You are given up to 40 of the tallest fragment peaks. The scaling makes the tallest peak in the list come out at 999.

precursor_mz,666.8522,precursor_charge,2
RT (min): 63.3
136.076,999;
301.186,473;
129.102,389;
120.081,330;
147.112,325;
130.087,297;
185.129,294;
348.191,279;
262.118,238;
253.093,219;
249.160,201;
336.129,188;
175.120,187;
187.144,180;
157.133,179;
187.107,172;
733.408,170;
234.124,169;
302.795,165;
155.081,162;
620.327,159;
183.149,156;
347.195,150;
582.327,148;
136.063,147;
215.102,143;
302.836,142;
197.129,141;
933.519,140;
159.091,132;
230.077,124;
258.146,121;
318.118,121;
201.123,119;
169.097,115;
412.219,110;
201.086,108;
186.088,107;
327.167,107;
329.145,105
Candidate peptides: {"VDNASLLSSVAEK": "99%"}
Chemical formula: C56H97N15O22
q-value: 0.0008
Protein match: Flagellar hook-length control protein (fliK, B4EYM0)
Protein positions: 232-244
Observed mass: 1331.690 Da
Order not shown by the fragments: V1-D2, S5-L6, S8-V10, A11-E12
Fragment annotation: y1 at 147.11, y3 at 347.20, y6 at 620.33, y7 at 733.41, y9 at 933.52, b2 at 215.10, b3 at 329.15, y1-18 at 129.10, y1-17 at 130.09, y2-18 at 258.15, a2 at 187.11

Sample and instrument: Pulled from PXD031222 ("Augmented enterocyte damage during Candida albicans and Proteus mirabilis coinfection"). Species in the dataset: Candida albicans and Proteus mirabilis HI4320. Sample details: strain: HI4320; medium: KBM cell culture medium; treatment: none (unconditioned medium); time: 5 h. The digest was prepared with trypsin. The mass spectrometer used for acquisition was Q Exactive HF.